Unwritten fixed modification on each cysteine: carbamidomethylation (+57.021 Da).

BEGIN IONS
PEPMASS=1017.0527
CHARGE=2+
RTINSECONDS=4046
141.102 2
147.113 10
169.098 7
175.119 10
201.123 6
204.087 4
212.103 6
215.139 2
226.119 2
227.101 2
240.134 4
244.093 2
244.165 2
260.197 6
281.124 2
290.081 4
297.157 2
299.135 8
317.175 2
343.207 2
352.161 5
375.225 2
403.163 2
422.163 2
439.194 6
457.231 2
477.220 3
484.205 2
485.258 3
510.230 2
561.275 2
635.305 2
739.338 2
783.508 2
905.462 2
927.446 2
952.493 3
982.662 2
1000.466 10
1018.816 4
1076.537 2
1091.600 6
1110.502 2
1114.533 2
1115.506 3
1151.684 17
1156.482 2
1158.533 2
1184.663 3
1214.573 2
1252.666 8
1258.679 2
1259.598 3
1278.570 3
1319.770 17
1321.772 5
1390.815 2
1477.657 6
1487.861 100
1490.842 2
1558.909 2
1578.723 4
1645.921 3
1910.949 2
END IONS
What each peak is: 175.119 -> y(1) +R, 343.207 -> y(3) +PA, 783.508 -> y(7), 1151.684 -> y(11), 1319.770 -> y(13) +PA, 1390.815 -> y(14) +A, 1487.861 -> y(15) +P, 1558.909 -> y(16) +A, 1645.921 -> y(17) +S, 212.103 -> b(3)-H2O, 299.135 -> b(4)-H2O, 141.102 -> internal AP-CO, 169.098 -> internal AP, 215.139 -> internal LT, 240.134 -> internal APA
Interpretation: ASASASAPAPAPAAEILLTPAR
Chance of being right: 0.90
Theoretical neutral mass: 2032.0953 Da | Mass error: -2.2 ppm | Matched intensity: 54% | Residues whose order the peaks leave open: A1-A5, P10-A11, P12-E15, I16-T19, P20-A21

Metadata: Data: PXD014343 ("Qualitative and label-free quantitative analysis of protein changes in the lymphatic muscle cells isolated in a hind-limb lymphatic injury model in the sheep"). This sample is of Ovis aries origin. Sample details: material: primary lymphatic muscle cells (cultured); medium: DMEM high glucose with 10% fetal bovine serum; pooling: cells pooled from three sheep by leg of origin. Proteolytic enzyme: trypsin. For these measurements the instrument was Q Exactive.